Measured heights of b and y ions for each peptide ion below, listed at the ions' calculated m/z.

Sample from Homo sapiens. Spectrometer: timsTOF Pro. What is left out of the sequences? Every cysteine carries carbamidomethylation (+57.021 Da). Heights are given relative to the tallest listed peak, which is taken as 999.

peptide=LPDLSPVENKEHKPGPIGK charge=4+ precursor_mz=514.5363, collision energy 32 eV
[414.271,504] (y4), [471.293,781] (y5), [526.287,890] (b5), [568.345,663] (y6), [667.365,999] (y12²⁺)
[696.440,411] (y7), [716.899,949] (y13²⁺), [722.408,646] (b7), [765.425,730] (y14²⁺), [833.499,571] (y8)
[962.542,92] (y9), [965.494,470] (b9), [1090.637,487] (y10)

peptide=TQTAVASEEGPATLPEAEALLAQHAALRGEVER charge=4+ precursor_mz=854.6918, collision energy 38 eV
[331.161,469] (b3), [465.262,807] (y8²⁺), [501.267,607] (b5), [572.304,822] (b6), [668.858,938] (y12²⁺)
[725.400,745] (y13²⁺), [817.460,692] (y15²⁺), [917.500,661] (y17²⁺), [974.443,277] (b10), [982.021,507] (y18²⁺)
[1030.548,999] (y19²⁺), [1087.090,661] (y20²⁺), [1137.612,615] (y10), [1137.614,784] (y21²⁺)

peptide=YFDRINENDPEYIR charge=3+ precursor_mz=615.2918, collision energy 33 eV
[288.203,663] (y2), [451.266,672] (y3), [469.722,999] (b7²⁺), [580.309,745] (y4), [582.267,454] (b4)
[584.257,944] (b9²⁺), [632.783,82] (b10²⁺), [677.362,436] (y5), [695.351,645] (b5), [709.855,826] (y11²⁺)
[767.368,872] (y12²⁺), [792.389,118] (y6), [809.394,781] (b6), [840.902,300] (y13²⁺), [1052.480,472] (b8)
[1149.517,563] (y9), [1167.506,854] (b9)

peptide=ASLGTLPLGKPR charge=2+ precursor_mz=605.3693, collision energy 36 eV
[272.172,829] (y2), [400.267,821] (y3), [430.230,666] (b5), [457.288,607] (y4), [543.314,67] (b6)
[570.372,503] (y5), [667.425,999] (y6), [780.509,370] (y7), [881.557,178] (y8), [938.567,474] (b10)
[938.578,533] (y9), [1051.662,444] (y10)

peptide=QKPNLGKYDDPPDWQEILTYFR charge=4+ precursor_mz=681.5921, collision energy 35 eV
[257.161,532] (b2), [322.187,811] (y2), [485.251,606] (y3), [580.291,639] (b10²⁺), [586.298,737] (y4)
[699.382,999] (y5), [734.857,606] (b13²⁺), [812.466,672] (y6), [897.920,385] (y14²⁺), [941.509,483] (y7)
[1069.568,442] (y8), [1159.574,393] (b10)

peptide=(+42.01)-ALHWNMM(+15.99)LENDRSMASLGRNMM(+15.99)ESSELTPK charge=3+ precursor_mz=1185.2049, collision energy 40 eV
[707.300,783] (b11²⁺), [1055.480,585] (b8), [1136.525,999] (b19²⁺), [1185.546,990] (y21²⁺), [1193.546,378] (b20²⁺)
[1250.067,873] (y22²⁺), [1306.609,657] (y23²⁺)

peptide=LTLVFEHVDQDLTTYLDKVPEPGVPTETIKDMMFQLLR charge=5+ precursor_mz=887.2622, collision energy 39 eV
[427.292,888] (b4), [529.346,395] (y4), [676.414,437] (y5), [698.378,465] (y11²⁺), [705.867,756] (b12²⁺)
[756.391,395] (b13²⁺), [840.461,444] (b7), [861.950,569] (y14²⁺), [939.530,742] (b8), [939.994,777] (y16²⁺)
[988.521,833] (y17²⁺), [1002.502,999] (b17²⁺), [1053.522,305] (y8), [1066.549,659] (b18²⁺), [1101.568,340] (y19²⁺)
[1116.083,493] (b19²⁺), [1151.103,631] (y20²⁺), [1181.617,264] (y9), [1182.615,687] (b10), [1229.131,493] (b21²⁺)
[1297.642,819] (b11), [1355.702,562] (b24²⁺)

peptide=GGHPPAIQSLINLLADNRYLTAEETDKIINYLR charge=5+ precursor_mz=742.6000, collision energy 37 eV
[423.217,473] (b9²⁺), [446.215,452] (b5), [451.266,484] (y3), [517.252,234] (b6), [517.803,638] (y8²⁺)
[536.301,824] (b11²⁺), [565.309,117] (y4), [568.327,489] (y9²⁺), [630.336,813] (b7), [678.393,234] (y5)
[697.370,441] (y11²⁺), [732.888,414] (y12²⁺), [758.394,468] (b8), [783.412,197] (y13²⁺), [791.477,197] (y6)
[845.426,223] (b9), [919.572,330] (y7), [921.486,749] (y15²⁺), [958.510,999] (b10), [999.536,48] (y16²⁺)
[1056.558,361] (y17²⁺), [1114.071,701] (y18²⁺), [1135.647,409] (y9), [1149.590,308] (y19²⁺), [1206.132,701] (y20²⁺)
[1262.674,154] (y21²⁺), [1264.690,372] (y10), [1319.695,48] (y22²⁺), [1393.732,372] (y11)

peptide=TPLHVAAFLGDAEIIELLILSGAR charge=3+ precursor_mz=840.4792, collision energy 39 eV
[303.178,674] (y3), [390.210,828] (y4), [503.294,577] (y5), [597.319,999] (b12²⁺), [616.378,966] (y6)
[619.356,512] (b6), [661.841,650] (b13²⁺), [729.462,544] (y7), [774.925,471] (b15²⁺), [837.462,991] (b8)
[839.446,877] (b16²⁺), [842.546,552] (y8), [895.988,723] (b17²⁺), [950.546,422] (b9), [952.530,357] (b18²⁺)
[971.588,601] (y9), [1084.672,390] (y10)